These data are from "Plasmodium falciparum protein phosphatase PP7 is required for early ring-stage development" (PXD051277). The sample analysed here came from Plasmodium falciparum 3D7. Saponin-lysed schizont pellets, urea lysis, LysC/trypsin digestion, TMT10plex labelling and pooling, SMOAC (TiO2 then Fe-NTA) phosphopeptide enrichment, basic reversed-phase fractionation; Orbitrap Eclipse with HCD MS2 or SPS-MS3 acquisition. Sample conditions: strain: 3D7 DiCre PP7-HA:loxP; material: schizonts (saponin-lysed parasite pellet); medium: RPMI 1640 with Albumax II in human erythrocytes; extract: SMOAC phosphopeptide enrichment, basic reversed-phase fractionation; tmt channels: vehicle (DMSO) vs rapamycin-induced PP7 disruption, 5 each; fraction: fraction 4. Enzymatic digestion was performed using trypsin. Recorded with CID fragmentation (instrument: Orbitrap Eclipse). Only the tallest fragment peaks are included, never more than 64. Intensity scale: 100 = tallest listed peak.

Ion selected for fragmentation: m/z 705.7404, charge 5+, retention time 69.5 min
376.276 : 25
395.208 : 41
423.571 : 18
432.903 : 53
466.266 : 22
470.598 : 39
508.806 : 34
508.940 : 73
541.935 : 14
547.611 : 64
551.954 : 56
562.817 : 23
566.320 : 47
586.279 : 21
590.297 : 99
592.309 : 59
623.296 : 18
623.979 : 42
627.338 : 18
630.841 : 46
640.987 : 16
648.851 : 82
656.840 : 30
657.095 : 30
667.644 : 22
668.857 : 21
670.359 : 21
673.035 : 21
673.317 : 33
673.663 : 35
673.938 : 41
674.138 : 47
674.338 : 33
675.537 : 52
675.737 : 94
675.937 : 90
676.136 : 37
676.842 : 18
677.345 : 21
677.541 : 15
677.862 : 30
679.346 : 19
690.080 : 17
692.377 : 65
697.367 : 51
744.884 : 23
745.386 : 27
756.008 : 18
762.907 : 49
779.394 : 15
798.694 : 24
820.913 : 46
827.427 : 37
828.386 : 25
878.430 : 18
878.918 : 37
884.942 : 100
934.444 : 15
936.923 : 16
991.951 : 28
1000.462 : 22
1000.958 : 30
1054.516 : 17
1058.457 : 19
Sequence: [TMT6plex]-K[TMT6plex]NDDHDIIDEDTS[Phospho]NNEDLERQNK[TMT6plex] [95%]
Monoisotopic mass: 3523.6673 Da; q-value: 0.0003; Protein match: Uncharacterized protein (PF3D7_1025400, Q8IJF0); Taxon: Plasmodium falciparum
Interpreted peaks:
376.276: y1
395.208: b6³⁺
432.903: b7³⁺
466.266: b4²⁺
470.598: b8³⁺
508.806: y6²⁺
508.940: b9³⁺
551.954: b10³⁺
566.320: y7²⁺
586.279: y12³⁺
590.297: b11³⁺
592.309: b6²⁺
623.979: b12³⁺
630.841: y8²⁺
648.851: b7²⁺
679.346: y9-NH3²⁺
744.884: y10²⁺
745.386: y10²⁺ M+1
762.907: b9²⁺
779.394: y11-H3PO4²⁺
798.694: b16³⁺
827.427: b10²⁺
828.386: y11²⁺
884.942: b11²⁺
1058.457: y15²⁺